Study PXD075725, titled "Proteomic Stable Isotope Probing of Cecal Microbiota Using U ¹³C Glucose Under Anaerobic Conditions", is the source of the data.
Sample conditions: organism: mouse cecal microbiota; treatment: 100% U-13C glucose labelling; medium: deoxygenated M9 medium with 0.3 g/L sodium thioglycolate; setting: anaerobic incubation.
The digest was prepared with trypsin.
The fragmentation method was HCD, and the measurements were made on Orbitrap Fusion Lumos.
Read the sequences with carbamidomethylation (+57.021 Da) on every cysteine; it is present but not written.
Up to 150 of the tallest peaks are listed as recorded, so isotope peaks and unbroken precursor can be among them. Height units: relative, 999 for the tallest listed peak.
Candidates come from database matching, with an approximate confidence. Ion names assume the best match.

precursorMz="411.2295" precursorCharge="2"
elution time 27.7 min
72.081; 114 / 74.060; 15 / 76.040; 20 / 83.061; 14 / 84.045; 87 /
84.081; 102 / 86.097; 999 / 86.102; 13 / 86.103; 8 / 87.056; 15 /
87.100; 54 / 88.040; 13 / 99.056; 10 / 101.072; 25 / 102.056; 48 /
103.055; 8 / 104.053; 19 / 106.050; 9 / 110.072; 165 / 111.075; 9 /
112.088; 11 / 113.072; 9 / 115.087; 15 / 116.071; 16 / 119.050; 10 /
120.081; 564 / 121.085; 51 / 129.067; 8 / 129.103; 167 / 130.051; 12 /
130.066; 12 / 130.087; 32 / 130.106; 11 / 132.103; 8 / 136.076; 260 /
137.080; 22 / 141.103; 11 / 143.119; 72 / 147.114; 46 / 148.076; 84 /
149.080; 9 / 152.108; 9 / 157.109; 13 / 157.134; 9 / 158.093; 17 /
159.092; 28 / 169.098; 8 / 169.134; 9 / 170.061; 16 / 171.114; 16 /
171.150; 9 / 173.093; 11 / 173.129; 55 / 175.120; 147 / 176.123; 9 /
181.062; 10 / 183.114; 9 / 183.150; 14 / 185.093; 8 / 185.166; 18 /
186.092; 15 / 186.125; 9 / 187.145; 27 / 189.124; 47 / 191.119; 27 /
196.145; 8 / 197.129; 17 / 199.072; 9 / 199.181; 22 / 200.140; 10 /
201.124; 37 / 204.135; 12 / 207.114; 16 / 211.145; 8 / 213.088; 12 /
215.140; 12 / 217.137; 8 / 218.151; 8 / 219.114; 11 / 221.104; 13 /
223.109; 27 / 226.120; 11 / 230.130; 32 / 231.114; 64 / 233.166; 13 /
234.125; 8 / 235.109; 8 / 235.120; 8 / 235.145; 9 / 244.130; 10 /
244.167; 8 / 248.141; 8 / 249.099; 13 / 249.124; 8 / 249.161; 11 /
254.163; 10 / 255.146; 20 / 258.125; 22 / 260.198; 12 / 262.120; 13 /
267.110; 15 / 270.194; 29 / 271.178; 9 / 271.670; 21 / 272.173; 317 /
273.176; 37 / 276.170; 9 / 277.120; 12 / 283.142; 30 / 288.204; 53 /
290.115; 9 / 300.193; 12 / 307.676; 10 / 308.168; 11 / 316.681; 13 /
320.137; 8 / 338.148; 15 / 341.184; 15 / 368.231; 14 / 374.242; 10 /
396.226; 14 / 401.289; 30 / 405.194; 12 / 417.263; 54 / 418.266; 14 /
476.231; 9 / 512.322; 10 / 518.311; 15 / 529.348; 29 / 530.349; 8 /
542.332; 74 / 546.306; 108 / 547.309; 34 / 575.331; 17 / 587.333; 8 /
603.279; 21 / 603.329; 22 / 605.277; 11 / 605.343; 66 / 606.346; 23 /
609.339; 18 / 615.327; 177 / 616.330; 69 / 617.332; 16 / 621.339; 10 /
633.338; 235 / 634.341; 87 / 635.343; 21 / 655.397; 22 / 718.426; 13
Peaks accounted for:
86.097 imm L/I
120.081 imm F
633.338 b5
615.327 b5-H2O
546.306 b4
84.045 imm E-H2O
634.341 b5 13C
616.330 b5-H2O 13C
605.343 a5
173.129 internal-SL-CO
417.263 b3
121.085 imm F 13C
102.056 imm E
189.124 y2
201.124 internal-SL
547.309 b4 13C
270.194 b2
606.346 a5 13C
635.343 b5 13C2
76.040 y1
171.114 y2-H2O
617.332 b5-H2O 13C2
518.311 a4
418.266 b3 13C
277.120 internal-FE
308.168 b5-H2O++
112.088 imm R-NH3
183.114 internal-SL-H2O
249.124 internal-FE-CO
Proposed peptide: RIFESLG, strong
Molecular formula: C37H60N10O11; Monoisotopic mass: 820.4443 Da; Mass error: +0.2 ppm; Intensity explained: 48%; Backbone bonds with an ion: 5 of 6; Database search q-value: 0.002; Observed mass: 820.444 Da; Order not shown by the fragments: R1-I2